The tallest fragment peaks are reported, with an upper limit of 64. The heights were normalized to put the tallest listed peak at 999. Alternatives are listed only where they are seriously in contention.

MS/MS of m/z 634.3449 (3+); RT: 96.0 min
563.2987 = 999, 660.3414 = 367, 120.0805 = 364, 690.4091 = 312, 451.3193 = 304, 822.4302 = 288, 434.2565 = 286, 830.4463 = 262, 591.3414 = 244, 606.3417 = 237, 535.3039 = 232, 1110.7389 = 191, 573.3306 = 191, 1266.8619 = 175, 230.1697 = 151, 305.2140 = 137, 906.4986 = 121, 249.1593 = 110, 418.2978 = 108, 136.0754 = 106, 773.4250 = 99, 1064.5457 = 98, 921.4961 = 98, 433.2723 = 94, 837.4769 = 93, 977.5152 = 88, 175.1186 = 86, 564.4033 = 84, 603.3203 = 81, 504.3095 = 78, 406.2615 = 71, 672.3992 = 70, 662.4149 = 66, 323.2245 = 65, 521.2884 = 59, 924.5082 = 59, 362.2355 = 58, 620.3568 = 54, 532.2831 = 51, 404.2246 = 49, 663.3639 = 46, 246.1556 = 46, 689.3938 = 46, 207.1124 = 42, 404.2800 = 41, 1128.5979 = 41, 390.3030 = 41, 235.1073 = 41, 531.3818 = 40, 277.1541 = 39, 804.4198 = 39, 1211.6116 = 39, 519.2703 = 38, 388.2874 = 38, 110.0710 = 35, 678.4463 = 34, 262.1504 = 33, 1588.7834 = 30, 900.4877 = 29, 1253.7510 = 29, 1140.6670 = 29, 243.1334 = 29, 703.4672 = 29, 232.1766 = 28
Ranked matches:
#1 (+304.21)-QASVFSFGLGAQAASR - 0.99
Formula: C78[13C]7H134N22[15N]2O25
Residues whose order the peaks leave open: none
Ion assignments: y(7) 660.3414, imm. F 120.0805, b(4) 690.4091, y(9) 830.4463, b(3) 591.3414, b(3)-18 573.3306, intact tag 305.2140, b(6)-18 906.4986, y(8) 773.4250, y(11) 1064.5457, b(1) 433.2723, b(5) 837.4769, y(10) 977.5152, y(1) 175.1186, y(6) 603.3203, b(2) 504.3095, b(4)-18 672.3992, a(4) 662.4149, b(6) 924.5082, y(5) 532.2831, y(4) 404.2246, b(8) 1128.5979, y(12) 1211.6116, y(2) 262.1504

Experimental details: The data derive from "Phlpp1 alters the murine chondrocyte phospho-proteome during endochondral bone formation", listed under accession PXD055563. Derived from Mus musculus. The sample: material: chondrocytes; extract: total protein (unenriched); fraction: 03. The proteins underwent trypsin digestion. MS/MS acquired on Orbitrap Fusion Lumos.